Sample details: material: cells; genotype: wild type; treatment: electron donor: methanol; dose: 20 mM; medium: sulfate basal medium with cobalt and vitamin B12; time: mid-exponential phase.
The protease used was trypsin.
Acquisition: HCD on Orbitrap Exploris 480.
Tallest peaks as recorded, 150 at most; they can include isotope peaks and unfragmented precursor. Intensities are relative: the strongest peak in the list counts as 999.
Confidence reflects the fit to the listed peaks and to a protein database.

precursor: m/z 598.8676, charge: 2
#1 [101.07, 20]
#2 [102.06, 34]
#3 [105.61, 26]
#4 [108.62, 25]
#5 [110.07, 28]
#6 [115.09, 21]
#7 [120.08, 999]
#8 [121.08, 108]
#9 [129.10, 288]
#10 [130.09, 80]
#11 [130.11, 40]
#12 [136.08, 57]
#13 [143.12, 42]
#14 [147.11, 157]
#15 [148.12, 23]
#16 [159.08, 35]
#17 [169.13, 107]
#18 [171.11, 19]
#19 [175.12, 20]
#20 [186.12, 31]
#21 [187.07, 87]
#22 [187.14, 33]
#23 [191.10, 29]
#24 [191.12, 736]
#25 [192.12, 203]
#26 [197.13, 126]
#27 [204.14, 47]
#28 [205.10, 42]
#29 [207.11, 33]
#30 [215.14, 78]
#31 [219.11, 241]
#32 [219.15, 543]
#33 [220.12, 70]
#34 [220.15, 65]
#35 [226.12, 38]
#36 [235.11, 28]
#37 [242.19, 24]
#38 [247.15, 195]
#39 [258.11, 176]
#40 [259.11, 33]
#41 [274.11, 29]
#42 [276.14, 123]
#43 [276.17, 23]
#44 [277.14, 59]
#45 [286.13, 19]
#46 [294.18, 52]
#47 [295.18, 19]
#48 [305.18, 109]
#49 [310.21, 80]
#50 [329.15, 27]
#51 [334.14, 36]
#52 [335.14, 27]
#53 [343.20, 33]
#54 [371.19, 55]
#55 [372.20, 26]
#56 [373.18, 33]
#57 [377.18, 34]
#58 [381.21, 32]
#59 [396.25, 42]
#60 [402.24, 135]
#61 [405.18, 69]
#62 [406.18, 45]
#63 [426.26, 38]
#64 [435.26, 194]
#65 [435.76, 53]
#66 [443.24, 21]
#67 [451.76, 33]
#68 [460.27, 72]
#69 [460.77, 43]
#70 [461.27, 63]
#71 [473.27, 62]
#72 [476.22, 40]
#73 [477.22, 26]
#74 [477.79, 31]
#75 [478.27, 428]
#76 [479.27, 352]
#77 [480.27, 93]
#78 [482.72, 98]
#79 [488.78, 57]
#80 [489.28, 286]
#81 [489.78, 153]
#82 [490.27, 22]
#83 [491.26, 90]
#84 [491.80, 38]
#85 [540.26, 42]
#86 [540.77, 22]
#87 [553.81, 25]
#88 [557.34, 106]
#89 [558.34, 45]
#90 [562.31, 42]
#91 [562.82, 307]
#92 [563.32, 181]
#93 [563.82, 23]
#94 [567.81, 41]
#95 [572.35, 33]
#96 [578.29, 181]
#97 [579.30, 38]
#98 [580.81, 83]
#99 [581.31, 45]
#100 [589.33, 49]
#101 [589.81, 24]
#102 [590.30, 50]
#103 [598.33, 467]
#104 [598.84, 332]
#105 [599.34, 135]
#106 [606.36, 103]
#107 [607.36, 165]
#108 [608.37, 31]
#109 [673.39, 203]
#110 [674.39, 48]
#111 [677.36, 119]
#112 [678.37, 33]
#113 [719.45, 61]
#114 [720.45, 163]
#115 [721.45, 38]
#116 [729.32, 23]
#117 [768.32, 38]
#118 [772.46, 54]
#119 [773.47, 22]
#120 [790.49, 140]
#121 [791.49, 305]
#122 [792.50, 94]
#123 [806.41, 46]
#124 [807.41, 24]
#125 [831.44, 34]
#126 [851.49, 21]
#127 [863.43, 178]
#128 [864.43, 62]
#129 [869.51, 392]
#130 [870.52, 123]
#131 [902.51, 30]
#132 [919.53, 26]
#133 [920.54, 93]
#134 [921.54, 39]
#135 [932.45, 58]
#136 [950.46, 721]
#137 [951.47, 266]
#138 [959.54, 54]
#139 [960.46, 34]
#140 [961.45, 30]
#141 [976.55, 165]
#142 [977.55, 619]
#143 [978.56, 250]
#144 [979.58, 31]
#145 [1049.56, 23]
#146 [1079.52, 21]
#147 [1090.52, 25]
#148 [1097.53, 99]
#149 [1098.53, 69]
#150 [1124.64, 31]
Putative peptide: LTIPVTVAPGTK (firm, 98%)
PTMs: none
Calculated monoisotopic mass: 1195.7176 Da
Precursor error: +2.5 ppm
Backbone bonds with an ion: 8 of 11
Measured neutral mass: 1195.721 Da
Order not fixed by the main ion series: L1-T2, V7-A8, G10-T11
Peak labels: 129.10 is y_1-H2O, 130.09 is y_1-NH3, 130.11 is y_1-H2O isotope, 147.11 is y_1, 148.12 is y_1 isotope, 187.14 is a_2, 197.13 is b_2-H2O, 215.14 is b_2, 305.18 is y_3, 310.21 is b_3-H2O, 402.24 is y_4, 426.26 is y_9-H2O 2+, 435.26 is y_9 2+, 435.76 is y_9 2+ isotope, 491.80 is y_10 2+, 572.35 is y_6, 673.39 is y_7, 674.39 is y_7 isotope, 772.46 is y_8, 773.47 is y_8 isotope, 869.51 is y_9, 870.52 is y_9 isotope
Looks chimeric with: VFSGEVSWTGK [z=2] - 204.14 is y_2, 247.15 is b_2, 491.26 is y_4, 578.29 is y_5, 677.36 is y_6, 806.41 is y_7, 863.43 is y_8, 950.46 is y_9, 1097.53 is y_10